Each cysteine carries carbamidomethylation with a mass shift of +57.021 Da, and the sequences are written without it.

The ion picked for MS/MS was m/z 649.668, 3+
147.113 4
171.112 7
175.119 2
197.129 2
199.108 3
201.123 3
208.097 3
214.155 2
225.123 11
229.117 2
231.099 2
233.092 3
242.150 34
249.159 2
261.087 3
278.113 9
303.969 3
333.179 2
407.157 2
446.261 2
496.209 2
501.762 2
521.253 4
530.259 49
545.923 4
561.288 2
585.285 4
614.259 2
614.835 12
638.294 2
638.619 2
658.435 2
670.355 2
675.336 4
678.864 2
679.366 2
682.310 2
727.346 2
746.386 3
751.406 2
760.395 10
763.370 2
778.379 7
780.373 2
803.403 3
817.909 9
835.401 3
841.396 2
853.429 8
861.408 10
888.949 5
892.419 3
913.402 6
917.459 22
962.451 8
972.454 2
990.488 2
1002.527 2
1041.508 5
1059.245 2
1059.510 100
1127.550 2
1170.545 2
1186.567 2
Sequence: IGAADYQPTEQDILRTR
Assignment confidence: 99%
Competing matches: none
Molecular formula: C83H135N25O29 | Intensity explained: 29% | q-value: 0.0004
Labelled peaks:
* 175.119 = y1
* 658.435 = y5
* 614.835 = y10^2
* 678.864 = y11^2
* 760.395 = y12^2
* 817.909 = y13^2
* 853.429 = y14^2
* 888.949 = y15^2
* 917.459 = y16^2
* 171.112 = b2
* 242.150 = b3
* 670.355 = y11-17^2
* 214.155 = a3
* 407.157 = DYQ internal
* 679.366 = y11^2 iso1

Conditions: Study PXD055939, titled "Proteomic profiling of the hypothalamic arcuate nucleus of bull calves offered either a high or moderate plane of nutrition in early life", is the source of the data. Taxonomy: Bos taurus. Proteins were proteolysed with trypsin. Data were collected with HCD fragmentation on Q Exactive HF.